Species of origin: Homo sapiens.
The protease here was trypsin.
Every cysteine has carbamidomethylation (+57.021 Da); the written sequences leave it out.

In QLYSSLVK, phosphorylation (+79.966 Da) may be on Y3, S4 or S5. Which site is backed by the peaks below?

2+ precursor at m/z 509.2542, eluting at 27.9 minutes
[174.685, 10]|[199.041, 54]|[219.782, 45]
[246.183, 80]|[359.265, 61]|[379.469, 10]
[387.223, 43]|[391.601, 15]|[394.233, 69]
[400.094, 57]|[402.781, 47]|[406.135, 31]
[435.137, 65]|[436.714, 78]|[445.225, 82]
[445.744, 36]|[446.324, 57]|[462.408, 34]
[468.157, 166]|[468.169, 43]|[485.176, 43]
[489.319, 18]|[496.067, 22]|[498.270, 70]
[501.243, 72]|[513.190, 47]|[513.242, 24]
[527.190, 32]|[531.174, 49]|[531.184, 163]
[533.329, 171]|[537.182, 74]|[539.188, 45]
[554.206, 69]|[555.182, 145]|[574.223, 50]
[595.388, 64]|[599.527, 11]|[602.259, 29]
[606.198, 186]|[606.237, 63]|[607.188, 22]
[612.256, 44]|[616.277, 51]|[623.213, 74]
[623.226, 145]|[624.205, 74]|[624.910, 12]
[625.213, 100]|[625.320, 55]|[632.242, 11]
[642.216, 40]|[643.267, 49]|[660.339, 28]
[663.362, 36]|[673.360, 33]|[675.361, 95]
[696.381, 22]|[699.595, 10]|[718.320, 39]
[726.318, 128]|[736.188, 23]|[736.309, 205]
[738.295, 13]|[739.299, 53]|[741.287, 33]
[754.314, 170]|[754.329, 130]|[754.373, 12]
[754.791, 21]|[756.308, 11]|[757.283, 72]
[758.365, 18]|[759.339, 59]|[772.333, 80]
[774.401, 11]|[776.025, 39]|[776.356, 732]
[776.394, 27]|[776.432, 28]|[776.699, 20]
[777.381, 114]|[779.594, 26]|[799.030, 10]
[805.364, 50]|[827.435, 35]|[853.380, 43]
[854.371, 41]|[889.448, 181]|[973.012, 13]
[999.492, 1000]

Y3 bears the modification, and the peptide is QLY[+79.9663]SSLVK. There is a fit between b3+ at 485.176 and y5+ at 533.329 and Y3, and none between b3+ at 485.176 and y5+ at 533.329 and S4. When tested against b3+ at 485.176 and y5+ at 533.329, the placement at Y3 holds and the placement at S5 does not.

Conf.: 99%
Ions assigned:
| m/z | ion |
|---|---|
| 246.183 | y2+ |
| 359.265 | y3+ |
| 533.329 | y5+ |
| 776.356 | y6+ |
| 889.448 | y7+ |
| 445.225 | y7++ |
| 485.176 | b3+ |
| 772.333 | b6+ |
| 759.339 | y6-NH3+ |
| 436.714 | y7-NH3++ |
| 468.157 | b3-NH3+ |
| 554.206 | b4-H2O+ |
| 555.182 | b4-NH3+ |
| 642.216 | b5-NH3+ |
| 754.314 | b6-H2O+ |
| 853.380 | b7-H2O+ |
| 854.371 | b7-NH3+ |
| 387.223 | internal-SSLV |
| 531.184 | internal-LY[+79.9663]SS |